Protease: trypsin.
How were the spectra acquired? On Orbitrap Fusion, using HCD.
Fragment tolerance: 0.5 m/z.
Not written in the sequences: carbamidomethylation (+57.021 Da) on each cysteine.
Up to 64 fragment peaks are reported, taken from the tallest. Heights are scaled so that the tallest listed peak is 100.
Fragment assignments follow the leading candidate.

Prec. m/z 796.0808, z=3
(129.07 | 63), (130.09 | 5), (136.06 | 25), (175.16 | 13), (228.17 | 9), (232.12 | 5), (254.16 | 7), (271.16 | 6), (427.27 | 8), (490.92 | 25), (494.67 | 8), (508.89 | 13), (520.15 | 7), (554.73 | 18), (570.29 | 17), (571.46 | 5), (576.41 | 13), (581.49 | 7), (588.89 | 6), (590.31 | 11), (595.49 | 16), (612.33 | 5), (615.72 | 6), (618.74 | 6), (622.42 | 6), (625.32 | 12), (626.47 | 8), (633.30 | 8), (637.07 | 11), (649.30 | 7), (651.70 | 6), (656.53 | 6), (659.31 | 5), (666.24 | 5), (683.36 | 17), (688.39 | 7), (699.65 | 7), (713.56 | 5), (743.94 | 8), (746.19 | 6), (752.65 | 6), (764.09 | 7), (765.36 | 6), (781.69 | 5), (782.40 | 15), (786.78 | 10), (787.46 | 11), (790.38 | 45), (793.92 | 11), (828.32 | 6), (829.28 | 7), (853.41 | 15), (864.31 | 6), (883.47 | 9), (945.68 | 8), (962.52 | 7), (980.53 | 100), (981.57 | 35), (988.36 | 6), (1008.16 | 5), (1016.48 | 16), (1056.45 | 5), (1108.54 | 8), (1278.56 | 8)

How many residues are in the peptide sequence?
Peptide length = 21 residues.

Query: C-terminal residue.
Residue: arginine (R).

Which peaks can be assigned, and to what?
175.16 -> y(1) +R | 570.29 -> y(5) | 683.36 -> y(6) +L | 782.40 -> y(7) +V | 883.47 -> y(8) +T | 980.53 -> y(9) +P | 490.92 -> y(9)^2+ | 1108.54 -> y(10) +K | 554.73 -> y(10)^2+ | 945.68 -> y(17)^2+ | 853.41 -> b(8) | 427.27 -> b(8)^2+ | 1016.48 -> b(9) +Y | 508.89 -> b(9)^2+ | 590.31 -> b(10)^2+ +Y | 1278.56 -> b(11) +V | 666.24 -> y(6)-NH3 | 765.36 -> y(7)-NH3 | 962.52 -> y(9)-H2O | 595.49 -> y(11)-H2O^2+ | 254.16 -> b(2)-NH3 | 649.30 -> b(6)-H2O | 793.92 -> b(14)-H2O^2+ | 790.38 -> p-H2O^3+ | 136.06 -> Imm-Y | 571.46 -> y(5) iso1 | 981.57 -> y(9) iso1

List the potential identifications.
NRPEGLEGYYVKPTVLSGHNR
Match confidence: high, 99%

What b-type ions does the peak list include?
b8, b9, b10 and b11.

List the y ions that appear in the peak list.
y1, y5, y6, y7, y8, y9, y10 and y17.